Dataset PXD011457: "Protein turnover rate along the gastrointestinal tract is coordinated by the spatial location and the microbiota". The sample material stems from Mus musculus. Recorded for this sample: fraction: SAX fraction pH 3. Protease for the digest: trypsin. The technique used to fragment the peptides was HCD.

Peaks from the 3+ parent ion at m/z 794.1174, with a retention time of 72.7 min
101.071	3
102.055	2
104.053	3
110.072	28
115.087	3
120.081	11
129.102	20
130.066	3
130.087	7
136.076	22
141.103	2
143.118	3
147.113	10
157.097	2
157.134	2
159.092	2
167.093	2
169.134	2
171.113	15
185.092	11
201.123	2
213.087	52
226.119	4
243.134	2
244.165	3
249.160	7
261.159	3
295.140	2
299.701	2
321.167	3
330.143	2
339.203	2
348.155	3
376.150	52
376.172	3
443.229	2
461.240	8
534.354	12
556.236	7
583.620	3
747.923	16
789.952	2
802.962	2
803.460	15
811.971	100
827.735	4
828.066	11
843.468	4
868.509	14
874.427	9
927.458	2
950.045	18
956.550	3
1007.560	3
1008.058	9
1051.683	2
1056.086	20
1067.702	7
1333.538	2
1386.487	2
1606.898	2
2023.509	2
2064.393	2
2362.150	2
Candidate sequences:
1) LGVPDYIPSQQDILLARRPTK	90%
Elemental formula: C107H178N30O31
Monoisotopic mass: 2379.3274 Da
Mass error: +1.2 ppm
Explained intensity: 69%
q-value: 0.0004
Stretches of unproven order: L1-G2, P8-D12, I13-T20
Fragment assignments: {"y14^2": 811.971, "int PDY": 376.150, "int PD": 213.087, "imm. Y": 136.076, "y18^2": 1056.086, "y1-H2O": 129.102, "y16^2": 950.045, "y14-NH3^2": 803.460, "b2": 171.113, "y15^2": 868.509, "y9^2": 534.354, "int PS": 185.092, "y1": 147.113, "int YIPS": 461.240, "int PSQQD": 556.236, "y1-NH3": 130.087, "y9": 1067.702, "a2": 143.118, "y17^2": 1007.560, "imm. Q": 101.071, "int GV": 157.097, "y14-H2O^2": 802.962}